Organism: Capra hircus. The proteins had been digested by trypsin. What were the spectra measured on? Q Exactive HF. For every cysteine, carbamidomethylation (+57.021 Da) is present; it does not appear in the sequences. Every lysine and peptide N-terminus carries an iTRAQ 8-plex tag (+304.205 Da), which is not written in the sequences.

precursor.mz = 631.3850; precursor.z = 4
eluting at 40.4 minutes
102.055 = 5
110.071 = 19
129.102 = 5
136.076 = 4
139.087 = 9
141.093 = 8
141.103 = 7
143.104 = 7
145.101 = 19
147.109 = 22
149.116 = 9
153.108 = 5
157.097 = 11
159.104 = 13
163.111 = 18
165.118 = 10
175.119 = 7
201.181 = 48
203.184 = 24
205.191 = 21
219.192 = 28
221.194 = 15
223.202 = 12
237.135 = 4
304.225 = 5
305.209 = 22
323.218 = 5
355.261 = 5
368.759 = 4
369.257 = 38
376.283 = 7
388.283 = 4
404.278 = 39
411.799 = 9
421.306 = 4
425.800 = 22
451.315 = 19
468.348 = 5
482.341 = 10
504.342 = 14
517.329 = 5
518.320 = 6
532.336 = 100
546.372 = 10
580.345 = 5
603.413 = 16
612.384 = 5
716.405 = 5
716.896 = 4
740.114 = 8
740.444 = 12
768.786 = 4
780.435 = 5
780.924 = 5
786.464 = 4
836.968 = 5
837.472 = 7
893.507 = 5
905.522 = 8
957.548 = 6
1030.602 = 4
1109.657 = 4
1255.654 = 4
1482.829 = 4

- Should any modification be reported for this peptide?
  Nope.

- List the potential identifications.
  {"KLLQCLPRPEEVK": 0.99}

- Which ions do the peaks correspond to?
  E immonium at 102.055, tag ion at 305.209, b1(2+) at 369.257, b2(2+) at 425.800, y1 at 451.315, b3(2+) at 482.341, b4(2+) at 546.372, y9(2+) at 716.405, y10(2+) at 780.435, y11(2+) at 836.968, y11(2+) 13C at 837.472, y12(2+) at 893.507, y5 at 905.522

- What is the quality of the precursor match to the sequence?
  The calculated value is m/z 631.3868, and the resulting error is -2.9 ppm.

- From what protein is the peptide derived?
  Sushi domain-containing protein (A0A8C2XVK4), residues 648 to 660; the same sequence is also encoded elsewhere (other genes: 1).

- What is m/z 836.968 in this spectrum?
  m/z 836.968 represents y11(2+), namely the last 11 residues (LQCLPRPEEVK), charge 2+.

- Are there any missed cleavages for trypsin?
  Yes, 1: after K1.